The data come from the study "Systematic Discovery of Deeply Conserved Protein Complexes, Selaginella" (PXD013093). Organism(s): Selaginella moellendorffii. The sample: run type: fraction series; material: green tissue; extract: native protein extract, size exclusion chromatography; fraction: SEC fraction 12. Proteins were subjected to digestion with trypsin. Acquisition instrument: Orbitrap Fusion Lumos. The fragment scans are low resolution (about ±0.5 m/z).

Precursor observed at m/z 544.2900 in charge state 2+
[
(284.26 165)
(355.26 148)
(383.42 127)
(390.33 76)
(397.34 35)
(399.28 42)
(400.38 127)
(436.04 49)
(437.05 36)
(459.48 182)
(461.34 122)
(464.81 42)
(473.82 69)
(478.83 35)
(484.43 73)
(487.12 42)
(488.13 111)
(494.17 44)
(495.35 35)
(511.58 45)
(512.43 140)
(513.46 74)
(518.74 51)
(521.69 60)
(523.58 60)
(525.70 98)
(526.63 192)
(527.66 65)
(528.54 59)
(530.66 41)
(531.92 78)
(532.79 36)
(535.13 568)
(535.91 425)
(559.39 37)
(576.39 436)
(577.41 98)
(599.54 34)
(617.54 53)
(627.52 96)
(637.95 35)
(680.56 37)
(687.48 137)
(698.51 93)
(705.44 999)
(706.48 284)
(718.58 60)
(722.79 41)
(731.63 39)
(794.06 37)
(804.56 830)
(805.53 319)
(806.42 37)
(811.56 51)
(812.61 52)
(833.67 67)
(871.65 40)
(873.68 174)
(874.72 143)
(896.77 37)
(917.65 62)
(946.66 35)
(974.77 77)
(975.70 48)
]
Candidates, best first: {"LGIVEDATNR": 0.99}
Theoretical neutral mass: 1086.5669 Da
Mass error: -1.4 ppm
Backbone bonds with an ion: 7 of 9
Precursor neutral mass: 1086.565 Da
Order taken from the database: T8-R10
Assignments:
| m/z | ion |
|---|---|
| 390.33 | y3 |
| 461.34 | y4 |
| 576.39 | y5 |
| 705.44 | y6 |
| 804.56 | y7 |
| 917.65 | y8 |
| 459.48 | y8++ |
| 488.13 | y9++ |
| 284.26 | b3 |
| 383.42 | b4 |
| 512.43 | b5 |
| 627.52 | b6 |
| 698.51 | b7 |
| 559.39 | y5-NH3 |
| 687.48 | y6-H2O |
| 680.56 | b7-H2O |
| 484.43 | a5 |
| 535.13 | precursor-H2O++ |
| 577.41 | y5 13C |
| 706.48 | y6 13C |
| 805.53 | y7 13C |